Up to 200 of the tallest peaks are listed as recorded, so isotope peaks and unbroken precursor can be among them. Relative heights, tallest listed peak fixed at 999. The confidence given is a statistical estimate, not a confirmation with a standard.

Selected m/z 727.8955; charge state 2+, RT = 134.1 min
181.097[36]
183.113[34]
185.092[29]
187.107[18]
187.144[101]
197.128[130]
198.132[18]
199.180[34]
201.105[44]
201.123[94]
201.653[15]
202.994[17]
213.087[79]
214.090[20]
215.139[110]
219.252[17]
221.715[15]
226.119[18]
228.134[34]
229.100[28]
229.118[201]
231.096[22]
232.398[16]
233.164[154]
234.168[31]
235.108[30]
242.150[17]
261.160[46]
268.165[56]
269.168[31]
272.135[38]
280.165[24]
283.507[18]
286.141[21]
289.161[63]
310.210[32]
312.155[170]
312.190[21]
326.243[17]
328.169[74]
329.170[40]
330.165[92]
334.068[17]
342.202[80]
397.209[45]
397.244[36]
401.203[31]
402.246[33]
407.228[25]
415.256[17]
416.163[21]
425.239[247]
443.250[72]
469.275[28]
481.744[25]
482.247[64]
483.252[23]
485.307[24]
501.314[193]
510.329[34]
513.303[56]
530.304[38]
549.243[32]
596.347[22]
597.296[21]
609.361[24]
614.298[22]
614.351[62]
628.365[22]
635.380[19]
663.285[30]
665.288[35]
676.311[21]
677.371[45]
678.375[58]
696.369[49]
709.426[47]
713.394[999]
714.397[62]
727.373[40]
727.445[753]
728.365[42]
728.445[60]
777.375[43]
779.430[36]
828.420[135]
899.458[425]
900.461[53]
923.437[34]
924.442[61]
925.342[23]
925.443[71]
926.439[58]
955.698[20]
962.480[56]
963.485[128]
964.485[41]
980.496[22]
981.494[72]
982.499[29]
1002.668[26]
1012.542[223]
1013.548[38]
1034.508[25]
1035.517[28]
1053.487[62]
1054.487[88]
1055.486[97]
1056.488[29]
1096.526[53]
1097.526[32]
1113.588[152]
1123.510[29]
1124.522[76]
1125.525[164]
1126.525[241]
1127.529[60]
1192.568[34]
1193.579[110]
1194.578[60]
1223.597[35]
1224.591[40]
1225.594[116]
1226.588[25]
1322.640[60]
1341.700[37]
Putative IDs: {"IDLTIADPDVLNR": "confident, 99%"}
Modified residues: none | Chemical formula: C63H107N17O22 | Calculated mass: 1453.7777 Da | Explained intensity: 46% | Backbone bonds with an ion: 10 of 12 | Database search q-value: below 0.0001 | Protein: Uncharacterized protein (CT0681, Q8KEK7) | Species: Chlorobaculum tepidum | Observed mass: 1453.776 Da
Peak identities: DP-CO internal (185.09), LT-CO internal (187.14), LT-H2O internal (197.13), LT-H2O internal iso1 (198.13), a2+ (201.12), DP internal (213.09), DP internal iso1 (214.09), LT internal (215.14), LN internal (228.13), b2+ (229.12), y2-NH3+ (272.14), y2+ (289.16), PDV internal (312.16), DLT internal (330.17), b3+ (342.20), IADP internal (397.21), TIAD internal (401.20), y3+ (402.25), a4+ (415.26), b4-H2O+ (425.24), b4+ (443.25), y4+ (501.31), b6-H2O+ (609.36), y6-NH3+ (696.37), y6+ (713.39), y6+ iso1 (714.40), y7+ (828.42), y8+ (899.46), y8+ iso1 (900.46), y9+ (1012.54), y9+ iso1 (1013.55), y10+ (1113.59), y12+ (1341.70)

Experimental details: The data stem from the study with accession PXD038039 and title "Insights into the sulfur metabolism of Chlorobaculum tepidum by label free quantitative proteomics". The sample was sourced from Chlorobaculum tepidum TLS. Conditions of this sample: material: whole cell lysate; time: 20 hours post incubation. enzyme=trypsin. Ion dissociation was performed by HCD.